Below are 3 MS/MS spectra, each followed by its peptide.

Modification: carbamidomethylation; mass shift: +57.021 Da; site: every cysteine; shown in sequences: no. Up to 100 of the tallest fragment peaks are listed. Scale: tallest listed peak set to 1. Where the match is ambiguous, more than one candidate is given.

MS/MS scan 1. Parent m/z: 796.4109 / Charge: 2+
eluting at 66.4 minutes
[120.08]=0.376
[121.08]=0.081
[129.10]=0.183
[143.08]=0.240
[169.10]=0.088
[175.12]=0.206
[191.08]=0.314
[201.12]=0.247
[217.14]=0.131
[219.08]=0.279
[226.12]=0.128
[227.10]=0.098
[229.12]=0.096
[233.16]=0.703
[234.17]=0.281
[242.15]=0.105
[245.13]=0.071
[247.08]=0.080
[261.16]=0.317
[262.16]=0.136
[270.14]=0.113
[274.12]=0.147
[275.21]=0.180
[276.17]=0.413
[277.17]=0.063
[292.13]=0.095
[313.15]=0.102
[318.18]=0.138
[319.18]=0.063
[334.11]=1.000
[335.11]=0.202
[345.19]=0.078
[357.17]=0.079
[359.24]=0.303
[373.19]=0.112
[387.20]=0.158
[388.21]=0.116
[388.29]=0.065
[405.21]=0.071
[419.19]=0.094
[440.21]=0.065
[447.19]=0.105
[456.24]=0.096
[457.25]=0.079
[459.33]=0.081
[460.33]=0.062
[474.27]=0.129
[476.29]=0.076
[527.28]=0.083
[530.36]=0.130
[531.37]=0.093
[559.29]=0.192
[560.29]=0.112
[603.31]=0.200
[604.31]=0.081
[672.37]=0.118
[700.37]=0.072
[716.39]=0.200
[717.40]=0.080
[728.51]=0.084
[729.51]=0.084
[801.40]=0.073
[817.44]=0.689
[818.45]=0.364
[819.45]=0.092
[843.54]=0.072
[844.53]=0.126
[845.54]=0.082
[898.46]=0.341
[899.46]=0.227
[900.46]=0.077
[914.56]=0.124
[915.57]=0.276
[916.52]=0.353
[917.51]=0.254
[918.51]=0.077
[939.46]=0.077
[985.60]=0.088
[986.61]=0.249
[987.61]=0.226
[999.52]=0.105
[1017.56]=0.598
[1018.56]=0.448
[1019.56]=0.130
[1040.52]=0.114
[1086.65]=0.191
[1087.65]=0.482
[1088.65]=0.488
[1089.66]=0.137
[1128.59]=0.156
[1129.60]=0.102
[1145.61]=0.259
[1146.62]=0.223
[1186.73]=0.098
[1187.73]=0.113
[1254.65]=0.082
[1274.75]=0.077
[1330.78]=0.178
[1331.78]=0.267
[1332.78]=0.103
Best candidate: SMDLQTVTLEDALR
Assignment confidence: 0.90
Alternative assignments: none in contention
Modifications: none | Elemental formula: C66H114N18O25S | Calculated mass: 1590.7923 Da | Precursor error: +9.4 ppm
Peak assignments: y(1) (175.12), a(2) (191.08), b(2)-H2O (201.12), b(2) (219.08), y(2)-H2O (270.14), b(3) (334.11), y(3) (359.24), a(4) (419.19), b(4) (447.19), y(4)-H2O (456.24), y(4) (474.27), y(5) (603.31), y(5) M+1 (604.31), y(6) (716.39), y(6) M+1 (717.40), y(7) (817.44), y(7) M+1 (818.45), y(8) (916.52), y(8) M+1 (917.51), y(9)-H2O (999.52), y(9) (1017.56), y(9) M+1 (1018.56), y(10)-NH3 (1128.59), y(10)-NH3 M+1 (1129.60), y(10) (1145.61), y(10) M+1 (1146.62)

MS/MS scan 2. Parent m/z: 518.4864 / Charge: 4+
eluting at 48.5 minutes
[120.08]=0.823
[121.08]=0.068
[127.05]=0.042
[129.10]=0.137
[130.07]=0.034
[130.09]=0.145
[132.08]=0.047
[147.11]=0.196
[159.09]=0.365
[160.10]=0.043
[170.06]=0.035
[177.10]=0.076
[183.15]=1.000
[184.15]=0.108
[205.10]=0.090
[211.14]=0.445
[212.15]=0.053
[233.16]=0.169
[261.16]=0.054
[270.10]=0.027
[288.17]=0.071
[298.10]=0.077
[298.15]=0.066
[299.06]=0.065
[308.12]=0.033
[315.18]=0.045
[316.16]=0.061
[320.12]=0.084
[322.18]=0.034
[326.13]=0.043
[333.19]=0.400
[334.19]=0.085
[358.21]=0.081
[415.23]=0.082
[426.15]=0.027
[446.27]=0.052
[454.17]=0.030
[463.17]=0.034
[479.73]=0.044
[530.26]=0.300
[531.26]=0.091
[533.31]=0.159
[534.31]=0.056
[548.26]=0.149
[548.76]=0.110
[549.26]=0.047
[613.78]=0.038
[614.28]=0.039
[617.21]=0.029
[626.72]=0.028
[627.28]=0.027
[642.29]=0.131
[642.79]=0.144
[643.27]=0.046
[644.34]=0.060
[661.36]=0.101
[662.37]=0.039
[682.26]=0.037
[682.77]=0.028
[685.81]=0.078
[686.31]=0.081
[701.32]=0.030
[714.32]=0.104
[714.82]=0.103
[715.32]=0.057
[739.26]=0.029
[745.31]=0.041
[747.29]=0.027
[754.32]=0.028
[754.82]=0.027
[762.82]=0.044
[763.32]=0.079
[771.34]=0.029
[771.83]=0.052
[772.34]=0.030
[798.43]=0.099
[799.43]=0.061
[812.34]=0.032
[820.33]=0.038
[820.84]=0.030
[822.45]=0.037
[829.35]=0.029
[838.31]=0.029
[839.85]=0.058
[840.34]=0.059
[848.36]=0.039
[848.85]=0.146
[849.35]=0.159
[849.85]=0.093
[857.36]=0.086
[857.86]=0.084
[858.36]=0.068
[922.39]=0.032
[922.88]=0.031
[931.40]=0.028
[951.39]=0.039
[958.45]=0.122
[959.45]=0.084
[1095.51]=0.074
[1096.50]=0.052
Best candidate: PLFGDNGSGMHCHQSLWK
Assignment confidence: 0.90
Alternative assignments: none in contention
Modifications: only the fixed ones | Elemental formula: C90H131N27O26S2 | Calculated mass: 2069.9200 Da | Precursor error: -1.7 ppm
Peak assignments: immonium F (120.08), y(1)-H2O (129.10), y(1)-NH3 (130.09), y(1) (147.11), immonium W (159.09), a(2) (183.15), b(2) (211.14), y(2)-H2O (315.18), y(2)-NH3 (316.16), y(2) (333.19), b(3) (358.21), b(4) (415.23), y(3) (446.27), b(5) (530.26), b(5) M+1 (531.26), y(4) (533.31), y(4) M+1 (534.31), y(8)^2+ or b(11)-H2O^2+ (548.26), y(9)^2+ (613.78), b(6)-NH3 (627.28), y(10)^2+ or b(17)^3+ (642.29), y(5) (661.36), y(5) M+1 (662.37), y(11)^2+ (685.81), b(7) (701.32), y(12)^2+ (714.32), y(6) (798.43), y(6) M+1 (799.43), y(15)-NH3^2+ or y(15)-H2O^2+ (848.85), y(15)^2+ (857.36), y(7) (958.45), y(7) M+1 (959.45)

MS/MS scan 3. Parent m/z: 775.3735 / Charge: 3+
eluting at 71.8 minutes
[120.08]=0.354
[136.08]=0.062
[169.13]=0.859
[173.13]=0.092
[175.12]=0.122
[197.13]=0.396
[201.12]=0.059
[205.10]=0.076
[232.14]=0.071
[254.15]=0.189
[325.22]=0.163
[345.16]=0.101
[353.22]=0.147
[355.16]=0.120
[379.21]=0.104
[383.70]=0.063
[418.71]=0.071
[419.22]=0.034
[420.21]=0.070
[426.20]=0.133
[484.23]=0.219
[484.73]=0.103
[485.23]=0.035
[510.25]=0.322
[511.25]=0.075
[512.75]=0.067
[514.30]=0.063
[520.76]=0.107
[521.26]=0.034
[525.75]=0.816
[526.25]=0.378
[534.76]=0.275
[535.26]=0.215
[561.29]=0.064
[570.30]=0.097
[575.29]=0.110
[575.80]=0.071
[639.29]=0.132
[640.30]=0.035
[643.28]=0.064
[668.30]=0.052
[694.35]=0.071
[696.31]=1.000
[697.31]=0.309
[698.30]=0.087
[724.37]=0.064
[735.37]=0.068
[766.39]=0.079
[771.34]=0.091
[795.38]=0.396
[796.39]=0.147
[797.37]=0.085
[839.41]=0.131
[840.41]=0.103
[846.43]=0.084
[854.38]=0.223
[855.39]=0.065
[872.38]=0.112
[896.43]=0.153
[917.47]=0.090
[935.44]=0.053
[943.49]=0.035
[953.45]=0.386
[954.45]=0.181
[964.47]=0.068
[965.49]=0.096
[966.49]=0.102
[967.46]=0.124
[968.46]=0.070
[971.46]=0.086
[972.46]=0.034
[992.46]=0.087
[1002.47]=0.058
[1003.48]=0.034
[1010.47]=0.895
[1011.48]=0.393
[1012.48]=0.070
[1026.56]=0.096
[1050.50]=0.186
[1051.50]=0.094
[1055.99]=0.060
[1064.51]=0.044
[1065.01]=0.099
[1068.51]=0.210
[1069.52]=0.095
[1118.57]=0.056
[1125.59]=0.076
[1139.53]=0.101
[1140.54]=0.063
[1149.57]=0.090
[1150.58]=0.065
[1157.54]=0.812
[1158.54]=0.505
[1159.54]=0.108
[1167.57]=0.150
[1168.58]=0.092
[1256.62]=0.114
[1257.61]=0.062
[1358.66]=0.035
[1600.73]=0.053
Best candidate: PVGVFSHDQTVFGGTVGEMFGR
Assignment confidence: 0.90
Alternative assignments: none in contention
Modifications: none | Elemental formula: C104H154N28O31S | Calculated mass: 2323.1056 Da | Precursor error: -3.0 ppm
Peak assignments: immonium F (120.08), a(2) (169.13), y(1) (175.12), b(2) (197.13), y(2) (232.14), b(3) (254.15), a(4) (325.22), b(4) (353.22), y(3) (379.21), b(8)^2+ (420.21), b(9)^2+ (484.23), y(4) (510.25), y(4) M+1 (511.25), b(10)^2+ (534.76), y(11)-H2O^2+ or b(6)-NH3 (570.30), b(11)-H2O^2+ (575.29), y(5) (639.29), y(5) M+1 (640.30), y(6) (696.31), y(6) M+1 (697.31), b(7) (724.37), y(7) (795.38), y(7) M+1 (796.39), b(8) (839.41), y(8) (896.43), y(9)-H2O (935.44), y(9) (953.45), y(9) M+1 (954.45), b(19)-H2O^2+ (964.47), b(9) (967.46), b(9) M+1 (968.46), y(10)-H2O (992.46), y(10) (1010.47), y(10) M+1 (1011.48), b(10)-H2O (1050.50), y(20)^2+ (1064.51), b(10) (1068.51), b(10) M+1 (1069.52), b(11)-H2O (1149.57), y(11) (1157.54), y(11) M+1 (1158.54), b(11) (1167.57), b(11) M+1 (1168.58), y(12) (1256.62), y(12) M+1 (1257.61), y(15) (1600.73)

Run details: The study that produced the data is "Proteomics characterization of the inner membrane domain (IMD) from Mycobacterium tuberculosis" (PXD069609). Sample source (organism): Mycobacterium tuberculosis TBR27. Membrane domains of Mycobacterium tuberculosis were separated by sucrose density gradient into the inner membrane domain (IMD) and the conventional plasma membrane-cell wall fraction (PM-CW). Proteomes were compared in biological triplicates. A separate IP experiment used PyrD-HA to purify IMD vesicles, with wild-type as negative control. The proteins underwent trypsin digestion. The measurements were made on Q Exactive. Fragment m/z values are accurate only to about 0.5.